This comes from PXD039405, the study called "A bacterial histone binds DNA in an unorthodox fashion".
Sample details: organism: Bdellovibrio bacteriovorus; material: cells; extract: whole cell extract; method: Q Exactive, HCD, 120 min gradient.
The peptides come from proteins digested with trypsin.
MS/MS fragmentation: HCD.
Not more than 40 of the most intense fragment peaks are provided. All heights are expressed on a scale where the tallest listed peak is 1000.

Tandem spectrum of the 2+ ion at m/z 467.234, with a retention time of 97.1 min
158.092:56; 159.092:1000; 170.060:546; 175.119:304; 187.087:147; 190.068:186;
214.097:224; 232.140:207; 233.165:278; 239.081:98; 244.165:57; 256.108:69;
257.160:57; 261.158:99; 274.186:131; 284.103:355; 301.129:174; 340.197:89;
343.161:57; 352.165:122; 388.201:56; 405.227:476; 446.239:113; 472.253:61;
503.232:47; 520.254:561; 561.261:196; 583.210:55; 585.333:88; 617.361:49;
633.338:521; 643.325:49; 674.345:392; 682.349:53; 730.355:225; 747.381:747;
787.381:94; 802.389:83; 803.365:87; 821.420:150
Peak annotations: 175.119 = y1; 274.186 = y2; 405.227 = y3; 520.254 = y4; 633.338 = y5; 747.381 = y6; 301.129 = b2; 158.092 = y1-NH3; 257.160 = y2-NH3; 388.201 = y3-NH3; 503.232 = y4-NH3; 730.355 = y6-NH3; 284.103 = b2-NH3; 343.161 = int NID; 159.092 = Imm-W
Putative peptide: WNIDMVR (confidence 0.99)
Modifications: none
Calculated monoisotopic mass: 932.4538 Da
Protein match: Elongation factor G 2 (fusA2, Q6MP77)
Residues: 5-11
Neutral mass: 932.453 Da
Order taken from the database: none